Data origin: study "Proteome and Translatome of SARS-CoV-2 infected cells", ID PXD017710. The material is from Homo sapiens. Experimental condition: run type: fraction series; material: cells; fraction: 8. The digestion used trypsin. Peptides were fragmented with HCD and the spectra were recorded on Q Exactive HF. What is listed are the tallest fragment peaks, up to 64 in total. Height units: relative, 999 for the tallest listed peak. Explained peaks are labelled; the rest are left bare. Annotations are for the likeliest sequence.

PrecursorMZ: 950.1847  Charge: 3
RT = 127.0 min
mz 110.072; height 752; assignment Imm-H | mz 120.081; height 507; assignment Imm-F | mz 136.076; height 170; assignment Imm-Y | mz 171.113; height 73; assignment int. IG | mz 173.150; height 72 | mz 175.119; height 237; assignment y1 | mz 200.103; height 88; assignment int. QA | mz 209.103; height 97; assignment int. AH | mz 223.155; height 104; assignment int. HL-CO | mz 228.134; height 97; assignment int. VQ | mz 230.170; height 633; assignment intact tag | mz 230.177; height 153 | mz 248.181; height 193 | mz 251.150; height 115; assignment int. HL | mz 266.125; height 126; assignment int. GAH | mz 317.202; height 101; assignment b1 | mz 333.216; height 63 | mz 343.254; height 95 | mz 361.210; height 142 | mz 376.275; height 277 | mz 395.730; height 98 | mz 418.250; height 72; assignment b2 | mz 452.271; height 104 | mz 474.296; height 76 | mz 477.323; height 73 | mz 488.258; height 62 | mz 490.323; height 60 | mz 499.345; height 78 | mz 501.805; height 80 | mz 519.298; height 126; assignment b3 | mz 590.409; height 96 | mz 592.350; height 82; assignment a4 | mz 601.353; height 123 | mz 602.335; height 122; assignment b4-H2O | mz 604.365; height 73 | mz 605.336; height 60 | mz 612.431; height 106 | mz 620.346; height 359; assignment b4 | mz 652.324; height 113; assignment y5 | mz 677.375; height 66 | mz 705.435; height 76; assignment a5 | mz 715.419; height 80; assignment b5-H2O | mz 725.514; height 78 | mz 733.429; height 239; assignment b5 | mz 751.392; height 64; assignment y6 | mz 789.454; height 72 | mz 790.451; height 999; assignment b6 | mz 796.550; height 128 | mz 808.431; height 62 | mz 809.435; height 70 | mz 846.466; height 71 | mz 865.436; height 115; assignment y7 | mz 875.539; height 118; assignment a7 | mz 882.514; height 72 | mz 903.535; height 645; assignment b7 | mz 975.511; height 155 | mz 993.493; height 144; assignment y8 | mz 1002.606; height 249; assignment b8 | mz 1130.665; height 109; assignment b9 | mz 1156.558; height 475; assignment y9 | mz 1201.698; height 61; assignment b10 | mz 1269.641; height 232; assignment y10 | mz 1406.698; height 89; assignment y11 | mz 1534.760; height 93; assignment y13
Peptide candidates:
1. (tmt)-STTTIGLVQALGAHLYQNVFAC(cam)VR, 99%
Modifications: a TMT 6/10/11-plex tag on the N-terminus and carbamidomethylation on C22 | Molecular formula: C124[13C]4H207N34[15N]O36S | Monoisotopic mass: 2847.5268 Da | Precursor error: +1.9 ppm | Intensity explained: 73% | Residues the ladder does not order: G12-A13, F20-V23